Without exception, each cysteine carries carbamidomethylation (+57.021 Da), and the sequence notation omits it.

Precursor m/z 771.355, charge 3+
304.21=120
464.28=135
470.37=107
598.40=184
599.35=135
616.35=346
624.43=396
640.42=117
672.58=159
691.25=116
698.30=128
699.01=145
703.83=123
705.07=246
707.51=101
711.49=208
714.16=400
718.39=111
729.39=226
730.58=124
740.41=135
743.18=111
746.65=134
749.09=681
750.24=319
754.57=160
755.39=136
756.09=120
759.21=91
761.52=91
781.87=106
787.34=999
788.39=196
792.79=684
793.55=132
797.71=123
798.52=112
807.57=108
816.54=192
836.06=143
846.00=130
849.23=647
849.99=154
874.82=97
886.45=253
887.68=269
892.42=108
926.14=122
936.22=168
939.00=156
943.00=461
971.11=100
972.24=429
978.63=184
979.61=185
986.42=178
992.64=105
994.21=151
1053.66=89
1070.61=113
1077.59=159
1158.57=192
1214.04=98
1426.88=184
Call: DSVQSVLSPELGDVVYCCER [90%]
Modifications: only the fixed ones
Calculated mass: 2311.0460 Da
Bond coverage: 8 of 19
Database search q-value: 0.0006
From protein: RESC1/2 CYTH-like domain-containing protein (28H13.250, Q586X1)
Order not shown by the fragments: D1-V6, P9-V14, E19-R20
Peaks accounted for: 304.21 = y2, 464.28 = y3, 616.35 = b6, 624.43 = y4, 705.07 = b14-H2O++, 711.49 = b7-H2O, 714.16 = b14++, 729.39 = b7, 730.58 = b7 isotope, 749.09 = y12++, 754.57 = b15-H2O++, 787.34 = y5, 788.39 = y5 isotope, 792.79 = y13++, 816.54 = b8, 836.06 = b16-H2O++, 849.23 = y14++, 886.45 = y6, 1426.88 = b14

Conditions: Material from Trypanosoma brucei brucei TREU927 was analysed. Experimental condition: strain: TREU927; material: affinity-purified mitoribosomal small subunit assembly intermediate. Cleaved with trypsin. Instrument used: LTQ Orbitrap Elite. Expect fragment mass errors of up to 0.5 m/z.